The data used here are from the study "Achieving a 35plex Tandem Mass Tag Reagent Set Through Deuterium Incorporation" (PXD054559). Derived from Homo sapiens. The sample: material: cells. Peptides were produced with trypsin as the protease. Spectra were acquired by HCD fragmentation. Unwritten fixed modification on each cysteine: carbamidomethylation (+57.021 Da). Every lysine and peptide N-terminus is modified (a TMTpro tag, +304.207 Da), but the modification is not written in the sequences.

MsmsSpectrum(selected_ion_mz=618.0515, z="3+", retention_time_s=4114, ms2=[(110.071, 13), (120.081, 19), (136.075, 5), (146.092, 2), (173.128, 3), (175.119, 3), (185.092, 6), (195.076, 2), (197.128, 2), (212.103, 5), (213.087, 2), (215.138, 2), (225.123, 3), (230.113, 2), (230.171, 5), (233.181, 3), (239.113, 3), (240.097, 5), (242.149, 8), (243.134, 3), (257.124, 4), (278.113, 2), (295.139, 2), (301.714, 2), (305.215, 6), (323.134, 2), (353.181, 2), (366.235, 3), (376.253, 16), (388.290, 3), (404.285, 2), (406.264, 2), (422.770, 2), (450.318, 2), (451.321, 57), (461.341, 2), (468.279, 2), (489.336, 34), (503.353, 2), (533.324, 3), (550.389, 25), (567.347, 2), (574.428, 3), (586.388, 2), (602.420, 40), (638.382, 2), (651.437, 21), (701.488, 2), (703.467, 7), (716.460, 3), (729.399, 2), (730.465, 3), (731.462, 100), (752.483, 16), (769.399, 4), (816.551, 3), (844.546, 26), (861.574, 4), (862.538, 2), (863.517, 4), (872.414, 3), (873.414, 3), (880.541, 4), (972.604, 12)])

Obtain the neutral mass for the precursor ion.
1851.133 Da; that is (m/z − 1.00728) times 3.

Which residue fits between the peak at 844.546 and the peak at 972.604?
It works out to 128.058, which fits glutamine (Q) (residue mass 128.059).

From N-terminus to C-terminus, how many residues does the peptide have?
Length: 11 residues.

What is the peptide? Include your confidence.
ALLELQQTTVK - firm

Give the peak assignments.
b4 = 731.46, y1 = 451.32, b3 = 602.42, b2 = 489.34, b5 = 844.55, y2 = 550.39, y3 = 651.44, y4 = 752.48, b1 = 376.25, b6 = 972.60, internal LQ = 242.15, a4 = 703.47, intact tag = 305.22, internal QT-18 = 212.10, internal QQ = 257.12, y5-17 = 863.52, y5 = 880.54, internal LE-18 = 225.12, internal LE = 243.13, a3 = 574.43, a5 = 816.55, a2 = 461.34, internal QT = 230.11, y5-18 = 862.54, internal LE-28 = 215.14

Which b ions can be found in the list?
b1, b2, b3, b4, b5 and b6.